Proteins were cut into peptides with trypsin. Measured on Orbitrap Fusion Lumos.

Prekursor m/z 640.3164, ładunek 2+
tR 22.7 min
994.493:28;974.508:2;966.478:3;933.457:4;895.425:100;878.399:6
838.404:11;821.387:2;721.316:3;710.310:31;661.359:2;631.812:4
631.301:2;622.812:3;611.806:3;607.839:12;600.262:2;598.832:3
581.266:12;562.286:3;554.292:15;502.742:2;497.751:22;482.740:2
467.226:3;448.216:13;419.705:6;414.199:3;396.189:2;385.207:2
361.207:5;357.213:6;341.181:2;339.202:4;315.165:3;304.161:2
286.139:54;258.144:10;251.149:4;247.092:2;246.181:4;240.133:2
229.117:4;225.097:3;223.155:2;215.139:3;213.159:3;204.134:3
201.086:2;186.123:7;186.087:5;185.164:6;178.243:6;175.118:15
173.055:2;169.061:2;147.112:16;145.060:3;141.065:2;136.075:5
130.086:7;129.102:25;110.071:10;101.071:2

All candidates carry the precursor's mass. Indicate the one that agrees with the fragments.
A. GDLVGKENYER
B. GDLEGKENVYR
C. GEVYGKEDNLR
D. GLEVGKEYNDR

A, GDLVGKENYER. For the b and y ions, the match counts are 16 for A, 7 for B, 6 for C and 2 for D.

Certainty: very strong, 99%
Marked peaks:
- 136.075: Y immonium
- 145.060: a2
- 173.055: b2
- 175.118: y1
- 185.164: int LV-28
- 186.123: int GK
- 213.159: int LV
- 229.117: int DL
- 258.144: a3
- 286.139: b3
- 304.161: y2
- 315.165: int GKE
- 341.181: b7-18^2+
- 357.213: a4
- 385.207: b4
- 419.705: y6^2+
- 448.216: y7^2+
- 467.226: y3
- 497.751: y8^2+
- 554.292: y9^2+
- 581.266: y4
- 611.806: y10^2+
- 710.310: y5
- 838.404: y6
- 878.399: y7-17
- 895.425: y7
- 994.493: y8